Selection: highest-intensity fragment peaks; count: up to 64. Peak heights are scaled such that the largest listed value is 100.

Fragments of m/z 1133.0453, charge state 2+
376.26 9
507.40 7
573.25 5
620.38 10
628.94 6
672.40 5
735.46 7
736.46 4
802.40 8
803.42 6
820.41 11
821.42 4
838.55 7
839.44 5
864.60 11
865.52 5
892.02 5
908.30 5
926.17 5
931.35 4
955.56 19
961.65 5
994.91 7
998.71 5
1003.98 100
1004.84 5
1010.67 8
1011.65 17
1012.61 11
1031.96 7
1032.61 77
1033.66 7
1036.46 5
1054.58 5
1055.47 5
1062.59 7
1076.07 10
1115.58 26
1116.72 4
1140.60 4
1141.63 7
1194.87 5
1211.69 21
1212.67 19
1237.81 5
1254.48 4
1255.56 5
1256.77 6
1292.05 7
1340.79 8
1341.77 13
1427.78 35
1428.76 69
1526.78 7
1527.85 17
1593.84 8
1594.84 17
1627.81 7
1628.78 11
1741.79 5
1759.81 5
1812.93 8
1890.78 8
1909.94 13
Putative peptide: DSGPPPSTVSEAEFEDIMK(+229.16) - 99%
Calculated mass: 2264.0721 Da; Intensity explained: 41%; Backbone bonds with an ion: 11 of 18; Source protein: Cleavage and polyadenylation specificity factor subunit 7 (CPSF7, Q8N684); Order not fixed by the main ion series: D1-G3, P4-T8, D16-I17
Assigned peaks: 1003.98 y16 2+, 1427.78 y10, 1211.69 y8, 1212.67 y8 M+1, 1011.65 y6, 1012.61 y6 M+1, 820.41 b9-H2O, 864.60 y5, 620.38 b7-H2O or y3, 376.26 y1, 1340.79 y9, 507.40 y2, 735.46 y4, 838.55 b9, 1526.78 y11, 1036.46 b11-H2O, 865.52 y5 M+1, 1054.58 b11, 1741.79 b17-NH3, 1254.48 b13, 1140.60 y7, 821.42 b9-H2O M+1, 736.46 y4 M+1

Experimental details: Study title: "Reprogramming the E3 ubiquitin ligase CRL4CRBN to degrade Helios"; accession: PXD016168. Taxonomy: Homo sapiens. Recorded for this sample: run type: fraction series; strain: Jurkat; material: cells; health: T-cell acute lymphoblastic leukemia cell line; time: 4 hours; tmt channels: vehicle (DMSO) x3, ALV1 1 µM, ALV2 1 µM; fraction: 23. The proteins underwent trypsin digestion. MS instrument: Orbitrap Fusion Lumos | fragmentation: CID. Fragment m/z values are accurate only to about 0.5.